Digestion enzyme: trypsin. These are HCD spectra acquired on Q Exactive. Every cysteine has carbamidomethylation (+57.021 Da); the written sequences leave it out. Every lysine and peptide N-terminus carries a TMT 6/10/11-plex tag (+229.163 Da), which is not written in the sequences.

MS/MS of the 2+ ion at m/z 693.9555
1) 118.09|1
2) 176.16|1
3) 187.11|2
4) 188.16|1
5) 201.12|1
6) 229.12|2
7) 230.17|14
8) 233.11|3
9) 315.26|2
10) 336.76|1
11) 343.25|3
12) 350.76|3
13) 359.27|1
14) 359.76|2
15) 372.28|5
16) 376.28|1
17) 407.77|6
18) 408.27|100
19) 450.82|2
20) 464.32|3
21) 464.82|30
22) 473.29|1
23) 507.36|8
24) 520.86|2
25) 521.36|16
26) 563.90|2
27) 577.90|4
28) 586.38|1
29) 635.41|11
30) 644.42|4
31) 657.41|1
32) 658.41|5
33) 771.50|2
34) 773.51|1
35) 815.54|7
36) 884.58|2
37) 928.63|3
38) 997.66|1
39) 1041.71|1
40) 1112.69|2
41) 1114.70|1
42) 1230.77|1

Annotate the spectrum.
118.09 is y1 +V; 233.11 is y2 +D; 343.25 is b1 +L; 815.54 is b3 +KD; 928.63 is b4 +I; 464.82 is b4(2+); 1041.71 is b5 +I; 521.36 is b5(2+); 577.90 is b6(2+) +L; 635.41 is b7(2+) +D; 315.26 is a1; 586.38 is internal KDI; 230.17 is tag ion

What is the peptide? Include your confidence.
LKDIILDV
Confidence: almost certain
Other contenders: none

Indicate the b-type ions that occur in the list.
b1, b3, b4, b5, b6 and b7.

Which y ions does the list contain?
y1 and y2.

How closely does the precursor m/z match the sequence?
m/z (calc) = 693.9523; error = +4.7 ppm.